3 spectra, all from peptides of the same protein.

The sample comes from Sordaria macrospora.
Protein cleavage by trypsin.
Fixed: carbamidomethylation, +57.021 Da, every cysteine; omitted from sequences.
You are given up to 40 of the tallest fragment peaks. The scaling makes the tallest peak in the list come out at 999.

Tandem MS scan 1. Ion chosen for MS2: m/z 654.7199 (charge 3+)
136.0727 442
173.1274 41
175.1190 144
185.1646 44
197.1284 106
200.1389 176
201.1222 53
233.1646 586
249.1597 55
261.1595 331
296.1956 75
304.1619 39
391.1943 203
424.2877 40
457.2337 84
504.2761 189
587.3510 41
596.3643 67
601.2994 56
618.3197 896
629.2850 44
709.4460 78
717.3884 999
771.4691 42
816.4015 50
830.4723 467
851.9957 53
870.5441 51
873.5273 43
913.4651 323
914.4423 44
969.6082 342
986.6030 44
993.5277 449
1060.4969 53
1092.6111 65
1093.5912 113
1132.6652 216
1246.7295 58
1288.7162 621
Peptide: FLLTAKPVVYLVNLSER
P(correct): 0.99
Explained peaks: 175.1190 (y1), 304.1619 (y2), 391.1943 (y3), 504.2761 (y4), 618.3197 (y5), 717.3884 (y6), 830.4723 (y7), 993.5277 (y8), 1092.6111 (y9), 1288.7162 (y11), 261.1595 (b2), 771.4691 (b7), 870.5441 (b8), 969.6082 (b9), 1132.6652 (b10), 601.2994 (y5-NH3), 233.1646 (a2), 173.1274 (int. LS-CO), 197.1284 (int. PV), 200.1389 (int. AK), 201.1222 (int. LS), 296.1956 (int. PVV)

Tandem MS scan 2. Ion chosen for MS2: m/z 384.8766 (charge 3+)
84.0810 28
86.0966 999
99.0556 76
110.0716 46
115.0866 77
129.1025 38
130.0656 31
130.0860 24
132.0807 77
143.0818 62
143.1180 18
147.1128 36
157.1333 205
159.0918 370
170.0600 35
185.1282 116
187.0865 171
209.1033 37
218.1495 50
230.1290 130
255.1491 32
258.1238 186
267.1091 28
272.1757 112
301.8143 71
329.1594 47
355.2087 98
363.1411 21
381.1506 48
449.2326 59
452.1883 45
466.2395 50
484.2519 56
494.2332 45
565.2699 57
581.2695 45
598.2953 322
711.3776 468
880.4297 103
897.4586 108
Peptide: IAAWINEHAK
P(correct): 0.99
Explained peaks: 147.1128 (y1), 218.1495 (y2), 355.2087 (y3), 484.2519 (y4), 598.2953 (y5), 711.3776 (y6), 897.4586 (y7), 449.2326 (y7++), 185.1282 (b2), 129.1025 (y1-H2O), 130.0860 (y1-NH3), 466.2395 (y4-H2O), 581.2695 (y5-NH3), 880.4297 (y7-NH3), 157.1333 (a2), 115.0866 (int. AA-CO), 143.0818 (int. AA), 209.1033 (int. HA), 230.1290 (int. AW-CO), 258.1238 (int. AW), 267.1091 (int. EH), 329.1594 (int. AAW), 363.1411 (int. NEH-H2O), 381.1506 (int. NEH), 452.1883 (int. NEHA), 494.2332 (int. INEH), 84.0810 (imm K-NH3), 86.0966 (imm L/I), 110.0716 (imm H), 159.0918 (imm W)

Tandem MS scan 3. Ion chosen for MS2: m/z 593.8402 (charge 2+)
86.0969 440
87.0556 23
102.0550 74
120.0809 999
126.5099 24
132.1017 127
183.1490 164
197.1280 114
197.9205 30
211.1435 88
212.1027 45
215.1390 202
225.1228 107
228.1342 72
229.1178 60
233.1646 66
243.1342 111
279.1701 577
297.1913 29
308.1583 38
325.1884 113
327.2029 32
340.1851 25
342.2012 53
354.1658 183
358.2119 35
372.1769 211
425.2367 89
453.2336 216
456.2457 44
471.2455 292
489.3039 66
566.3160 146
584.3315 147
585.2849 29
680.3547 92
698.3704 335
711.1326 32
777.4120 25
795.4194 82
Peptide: EIEVINPLFL
P(correct): 0.99
Explained peaks: 132.1017 (y1), 279.1701 (y2), 489.3039 (y4), 243.1342 (b2), 372.1769 (b3), 471.2455 (b4), 584.3315 (b5), 698.3704 (b6), 795.4194 (b7), 225.1228 (b2-H2O), 354.1658 (b3-H2O), 453.2336 (b4-H2O), 566.3160 (b5-H2O), 680.3547 (b6-H2O), 777.4120 (b7-H2O), 102.0550 (a1), 215.1390 (a2), 183.1490 (int. PL-CO), 211.1435 (int. PL), 212.1027 (int. NP), 228.1342 (int. IN), 229.1178 (int. EV), 325.1884 (int. INP), 327.2029 (int. VIN), 342.2012 (int. IEV), 358.2119 (int. PLF), 456.2457 (int. EVIN), 86.0969 (imm L/I), 87.0556 (imm N), 120.0809 (imm F)

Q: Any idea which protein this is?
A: Obg-like ATPase 1 (SMACR_04940, A0A8S8ZFH1).

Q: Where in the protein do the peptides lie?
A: EIEVINPLFL (418-427), FLLTAKPVVYLVNLSER (426-442), IAAWINEHAK (455-464).

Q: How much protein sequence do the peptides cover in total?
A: The peptides cover 35 of the 602 residues, i.e. 6%.